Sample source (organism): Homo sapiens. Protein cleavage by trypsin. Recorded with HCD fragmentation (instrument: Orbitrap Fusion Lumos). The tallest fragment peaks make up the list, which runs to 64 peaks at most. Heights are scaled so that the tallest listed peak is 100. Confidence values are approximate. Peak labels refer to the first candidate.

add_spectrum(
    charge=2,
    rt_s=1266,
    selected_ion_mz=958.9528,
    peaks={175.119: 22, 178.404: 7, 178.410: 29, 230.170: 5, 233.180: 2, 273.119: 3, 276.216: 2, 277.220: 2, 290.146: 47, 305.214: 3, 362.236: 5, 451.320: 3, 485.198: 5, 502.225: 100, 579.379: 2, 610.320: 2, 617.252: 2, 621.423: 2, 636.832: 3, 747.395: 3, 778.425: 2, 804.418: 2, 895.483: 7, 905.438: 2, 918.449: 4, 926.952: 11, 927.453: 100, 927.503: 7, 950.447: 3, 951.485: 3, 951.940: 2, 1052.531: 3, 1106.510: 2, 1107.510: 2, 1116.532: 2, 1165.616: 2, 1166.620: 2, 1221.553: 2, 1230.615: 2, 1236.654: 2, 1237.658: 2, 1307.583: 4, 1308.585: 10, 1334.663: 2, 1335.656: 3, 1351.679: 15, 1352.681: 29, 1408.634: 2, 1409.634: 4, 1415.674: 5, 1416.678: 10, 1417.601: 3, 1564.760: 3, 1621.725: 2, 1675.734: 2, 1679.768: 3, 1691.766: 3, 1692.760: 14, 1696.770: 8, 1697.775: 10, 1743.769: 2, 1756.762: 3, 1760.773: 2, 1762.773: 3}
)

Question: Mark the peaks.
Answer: 175.119 -> y_1 +R, 290.146 -> y_2 +D, 502.225 -> y_4 +PD, 617.252 -> y_5 +D, 1106.510 -> y_10, 1307.583 -> y_12 +SN, 1408.634 -> y_13 +T, 362.236 -> b_1 +(tmtpro)-G, 610.320 -> b_3 +M(ox)T, 1116.532 -> b_8, 1415.674 -> b_11 +IAD, 273.119 -> y_2-NH3, 485.198 -> y_4-NH3, 747.395 -> b_5-CH4SO, 804.418 -> b_6-CH4SO, 951.485 -> b_7-CH4SO, 1052.531 -> b_8-CH4SO, 1165.616 -> b_9-CH4SO, 1236.654 -> b_10-CH4SO, 1351.679 -> b_11-CH4SO, 926.952 -> precursor-CH4SO^2+, 950.447 -> precursor-NH3^2+, 305.214 -> intact tag, 1107.510 -> y_10 M+1, 1166.620 -> b_9-CH4SO M+1, 1237.658 -> b_10-CH4SO M+1

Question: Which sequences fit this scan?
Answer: (tmtpro)-GM(ox)TSNGFTIADPDDR [99%]

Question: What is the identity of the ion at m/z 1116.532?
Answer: The peak at m/z 1116.532 is assigned to b_8, which represents the first 8 residues (GMTSNGFT), charge 1+.

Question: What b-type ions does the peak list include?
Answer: b1, b3, b8 and b11.

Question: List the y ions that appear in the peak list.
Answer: y1, y2, y4, y5, y10, y12 and y13.

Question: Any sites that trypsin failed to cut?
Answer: It has none.